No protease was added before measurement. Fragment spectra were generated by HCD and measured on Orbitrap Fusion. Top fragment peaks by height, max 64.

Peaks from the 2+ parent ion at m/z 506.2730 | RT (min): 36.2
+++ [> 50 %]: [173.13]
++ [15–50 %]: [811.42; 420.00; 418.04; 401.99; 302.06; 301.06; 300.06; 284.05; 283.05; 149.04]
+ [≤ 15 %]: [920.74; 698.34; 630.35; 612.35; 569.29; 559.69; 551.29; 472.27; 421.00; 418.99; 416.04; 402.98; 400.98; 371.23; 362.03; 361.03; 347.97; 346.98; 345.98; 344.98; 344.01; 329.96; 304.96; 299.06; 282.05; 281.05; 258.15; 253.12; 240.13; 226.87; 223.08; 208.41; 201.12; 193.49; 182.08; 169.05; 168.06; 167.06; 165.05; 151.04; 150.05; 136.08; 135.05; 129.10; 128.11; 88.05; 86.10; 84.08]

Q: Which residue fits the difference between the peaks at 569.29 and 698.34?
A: The peaks are 129.05 apart, matching glutamate (E) with residue mass 129.04.

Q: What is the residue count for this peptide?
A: It has 9 residues.

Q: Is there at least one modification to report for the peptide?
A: No, none.

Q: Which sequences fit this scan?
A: SILEKTSAY (confidence 0.99)

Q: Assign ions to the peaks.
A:
- immonium K-NH3, 84.08
- immonium L/I, 86.10
- immonium Y, 136.08
- a(2), 173.13
- y(1), 182.08
- b(2), 201.12
- y(2), 253.12
- int. LEK, 371.23
- y(5), 569.29
- y(6), 698.34
- y(7), 811.42

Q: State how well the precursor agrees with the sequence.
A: Calculated m/z 506.2715 implies an error of +3.0 ppm.

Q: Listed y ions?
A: y1, y2, y5, y6 and y7.

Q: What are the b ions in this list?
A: b2.